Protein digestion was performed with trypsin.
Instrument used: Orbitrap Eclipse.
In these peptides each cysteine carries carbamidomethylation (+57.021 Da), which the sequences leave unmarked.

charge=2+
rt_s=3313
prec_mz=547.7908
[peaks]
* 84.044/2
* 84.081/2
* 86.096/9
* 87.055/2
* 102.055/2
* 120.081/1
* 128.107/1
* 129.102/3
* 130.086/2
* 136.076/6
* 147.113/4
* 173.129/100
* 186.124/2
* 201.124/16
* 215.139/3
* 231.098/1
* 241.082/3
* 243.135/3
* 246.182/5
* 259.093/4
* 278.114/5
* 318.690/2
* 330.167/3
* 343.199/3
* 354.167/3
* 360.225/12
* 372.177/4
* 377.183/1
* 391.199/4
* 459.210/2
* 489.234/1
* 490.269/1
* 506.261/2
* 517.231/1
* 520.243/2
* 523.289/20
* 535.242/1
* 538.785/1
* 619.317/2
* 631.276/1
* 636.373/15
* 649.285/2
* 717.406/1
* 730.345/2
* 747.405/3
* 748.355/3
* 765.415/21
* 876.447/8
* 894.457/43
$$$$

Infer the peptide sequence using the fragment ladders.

The 2+ precursor ion, m/z 547.7908, has neutral mass 1093.567 Da.

Stepping through the y ions from the C-terminus, beginning from water plus a proton (19.018):
y1 147.113: +128.095 = K
y2 246.182: +99.069 = V
y3 360.225: +114.043 = N
y4 523.289: +163.064 = Y
y5 636.373: +113.084 = L/I
y6 765.415: +129.042 = E
y7 894.457: +129.042 = E
Interval from the last y ion to the full peptide (MH+): 200.12 = tentatively L/I + S, or T + V, order unknown

b series (read from the N-terminus; start 1.007, a proton):
b2 201.124: +200.117 = tentatively L/I + S, or T + V, order unknown
b3 330.167: +129.043 = E
b4 459.210: +129.043 = E

Partial sequence: <gap 200.117>EELYNVK. Leu and Ile weigh the same, so both are written L.

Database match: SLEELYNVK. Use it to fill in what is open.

Gap 200.117 -> SL (200.116)
Calculated mass 1093.566 Da; observed 1093.567 Da.

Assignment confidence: 99%
Fragment annotation: 84.044 is immonium E-H2O; 84.081 is immonium K-NH3; 86.096 is immonium L/I; 87.055 is immonium N; 102.055 is immonium E; 129.102 is y(1)-H2O; 130.086 is y(1)-NH3; 136.076 is immonium Y; 147.113 is y(1); 173.129 is a(2); 201.124 is b(2); 215.139 is LE-CO internal; 231.098 is EE-CO internal; 241.082 is EE-H2O internal; 243.135 is LE internal; 246.182 is y(2); 259.093 is EE internal; 278.114 is YN internal; 318.690 is y(5)²⁺; 330.167 is b(3); 343.199 is y(3)-NH3; 354.167 is LEE-H2O internal; 360.225 is y(3); 372.177 is LEE internal; 377.183 is YNV internal; 391.199 is LYN internal; 459.210 is b(4); 490.269 is LYNV internal; 506.261 is y(4)-NH3; 520.243 is ELYN internal; 523.289 is y(4); 535.242 is EELY internal; 538.785 is parent-H2O²⁺; 636.373 is y(5); 747.405 is y(6)-H2O; 765.415 is y(6); 876.447 is y(7)-H2O; 894.457 is y(7)